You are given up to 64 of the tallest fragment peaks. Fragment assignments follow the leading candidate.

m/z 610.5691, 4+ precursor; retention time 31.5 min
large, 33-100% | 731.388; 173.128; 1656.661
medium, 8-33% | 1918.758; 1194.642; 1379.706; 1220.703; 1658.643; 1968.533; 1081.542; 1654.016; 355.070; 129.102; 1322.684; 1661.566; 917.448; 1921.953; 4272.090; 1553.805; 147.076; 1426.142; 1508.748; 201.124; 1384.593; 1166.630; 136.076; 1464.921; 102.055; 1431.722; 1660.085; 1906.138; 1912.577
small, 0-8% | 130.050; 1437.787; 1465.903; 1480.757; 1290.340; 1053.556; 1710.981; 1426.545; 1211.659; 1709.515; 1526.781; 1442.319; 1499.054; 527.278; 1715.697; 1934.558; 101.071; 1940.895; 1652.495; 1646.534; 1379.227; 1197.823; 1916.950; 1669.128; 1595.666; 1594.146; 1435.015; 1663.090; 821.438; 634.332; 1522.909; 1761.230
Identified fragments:
147.076 y1 +Q
634.332 y5
731.388 y6 +P
917.448 y8 +GE
201.124 b2 +SI
527.278 b15³⁺
130.050 y1-NH3
173.128 a2
101.071 imm(Q)
102.055 imm(E)
136.076 imm(Y)
Rank 1: SIPSSAHKVNPYLQGEPLRSMQ, 90%
Modifications: none
Calculated monoisotopic mass: 2438.2376 Da
Mass error: +4.0 ppm
Intensity explained: 29%
Bond coverage: 6 of 21
Species: Caenorhabditis elegans
Order not shown by the fragments: S1-I2, P3-Q14, L18-M21

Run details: organism=Caenorhabditis elegans. Sample details: material: whole worms (adult hermaphrodites); time: day 2 adult; extract: acidified methanol, hexane delipidated, size-exclusion >700 Da, C18 desalted (endogenous peptides). No protease was added before measurement. Acquisition instrument: Q Exactive.